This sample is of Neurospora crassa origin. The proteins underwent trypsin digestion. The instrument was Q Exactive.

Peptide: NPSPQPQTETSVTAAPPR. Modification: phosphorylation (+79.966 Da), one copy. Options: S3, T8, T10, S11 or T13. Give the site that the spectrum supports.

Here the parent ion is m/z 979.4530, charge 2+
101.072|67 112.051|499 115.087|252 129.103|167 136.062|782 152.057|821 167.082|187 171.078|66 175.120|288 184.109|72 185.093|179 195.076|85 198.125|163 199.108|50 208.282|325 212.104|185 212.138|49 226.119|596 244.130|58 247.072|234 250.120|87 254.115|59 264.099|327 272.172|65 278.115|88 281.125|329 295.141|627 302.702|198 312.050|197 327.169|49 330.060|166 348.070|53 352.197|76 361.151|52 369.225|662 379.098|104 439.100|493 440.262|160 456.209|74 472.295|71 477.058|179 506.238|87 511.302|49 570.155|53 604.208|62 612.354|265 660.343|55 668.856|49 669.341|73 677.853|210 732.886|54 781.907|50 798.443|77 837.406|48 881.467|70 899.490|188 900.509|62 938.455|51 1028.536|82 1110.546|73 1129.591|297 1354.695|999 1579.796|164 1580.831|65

The peptide is NPS[Phospho]PQPQTETSVTAAPPR; the site is S3. When tested against y13^2+ at 677.853, y11 at 1129.591 and y13 at 1354.695, the placement at S3 holds and the placement at T8 does not. The evidence from y13^2+ at 677.853, y11 at 1129.591 and y13 at 1354.695 fits S3 and not T10. Supporting ion data: y13^2+ at 677.853, y11 at 1129.591 and y13 at 1354.695. Fit: S3, not S11.

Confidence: confident, 99%
Annotation: Imm-Q = 101.072; y1 = 175.120; a2 = 184.109; b2-NH3 = 195.076; b2 = 212.104; internal TAA-H2O = 226.119; internal TAA = 244.130; y2 = 272.172; b3-H3PO4 = 281.125; internal PQT = 327.169; y3-NH3 = 352.197; y3 = 369.225; b3 = 379.098; y4 = 440.262; internal PQTE = 456.209; b5-H3PO4 = 506.238; y5 = 511.302; b5 = 604.208; y6 = 612.354; y13-H2O^2+ = 668.856; y13-NH3^2+ = 669.341; y13^2+ = 677.853; y14-H2O^2+ = 732.886; y15-NH3^2+ = 781.907; y8 = 798.443; y9-H2O = 881.467; y9 = 899.490; y10 = 1028.536; y11 = 1129.591; y13 = 1354.695; y15 = 1579.796